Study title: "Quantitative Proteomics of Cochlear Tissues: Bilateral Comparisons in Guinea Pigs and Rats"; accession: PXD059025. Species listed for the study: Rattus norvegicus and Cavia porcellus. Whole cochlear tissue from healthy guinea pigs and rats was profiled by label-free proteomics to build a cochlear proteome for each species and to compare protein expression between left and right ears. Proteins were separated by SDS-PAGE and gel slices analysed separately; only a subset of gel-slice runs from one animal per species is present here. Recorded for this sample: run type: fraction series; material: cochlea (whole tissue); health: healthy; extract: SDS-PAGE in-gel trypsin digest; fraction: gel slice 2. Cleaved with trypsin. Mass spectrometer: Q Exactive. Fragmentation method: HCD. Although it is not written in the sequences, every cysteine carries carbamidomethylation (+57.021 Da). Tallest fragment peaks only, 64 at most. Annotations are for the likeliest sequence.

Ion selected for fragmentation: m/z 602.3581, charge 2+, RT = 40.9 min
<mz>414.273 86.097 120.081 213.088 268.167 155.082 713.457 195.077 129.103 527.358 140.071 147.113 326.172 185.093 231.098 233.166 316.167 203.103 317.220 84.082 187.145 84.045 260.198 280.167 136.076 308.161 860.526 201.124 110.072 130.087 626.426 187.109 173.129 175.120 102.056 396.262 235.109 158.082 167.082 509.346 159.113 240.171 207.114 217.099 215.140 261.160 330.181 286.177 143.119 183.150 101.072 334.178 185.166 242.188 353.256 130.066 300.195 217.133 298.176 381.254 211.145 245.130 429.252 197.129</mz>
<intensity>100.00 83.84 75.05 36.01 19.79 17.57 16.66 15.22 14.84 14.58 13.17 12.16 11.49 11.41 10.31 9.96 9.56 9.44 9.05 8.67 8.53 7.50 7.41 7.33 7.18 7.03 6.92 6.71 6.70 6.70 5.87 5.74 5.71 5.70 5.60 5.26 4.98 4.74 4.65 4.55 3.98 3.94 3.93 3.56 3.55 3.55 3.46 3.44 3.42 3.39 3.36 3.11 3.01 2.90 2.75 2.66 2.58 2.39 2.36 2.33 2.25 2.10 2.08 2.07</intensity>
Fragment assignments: y1+ = 147.113, y2+ = 260.198, y3+ = 317.220, y4+ = 414.273, y5+ = 527.358, y6+ = 626.426, y7+ = 713.457, y8+ = 860.526, b2+ = 231.098, y1-H2O+ = 129.103, y1-NH3+ = 130.087, y2-H2O+ = 242.188, y3-NH3+ = 300.195, y4-H2O+ = 396.262, b2-H2O+ = 213.088, b3-H2O+ = 326.172, a1+ = 102.056, a2+ = 203.103, internal PG = 155.082, internal SV-CO = 159.113, internal LP-CO = 183.150, internal SV = 187.109, internal TL-CO = 187.145, internal TL-H2O = 197.129, internal FS-CO = 207.114, internal LP = 211.145, internal TL = 215.140, internal FS-H2O = 217.099, internal LF-CO = 233.166, internal FS = 235.109, internal LF = 261.160, internal LPG = 268.167, internal FSV-H2O = 316.167, internal FSV = 334.178, internal LPGL = 381.254, E-H2O immonium = 84.045, K-NH3 immonium = 84.082, L/I immonium = 86.097, F immonium = 120.081
Interpretation: ETLFSVLPGLK
P(correct): 99%
Elemental formula: C57H94N12O16
Calculated monoisotopic mass: 1202.6911 Da
Mass error: +8.8 ppm
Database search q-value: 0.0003
Species: Cavia porcellus
Neutral mass: 1202.702 Da
Order taken from the database: E1-T2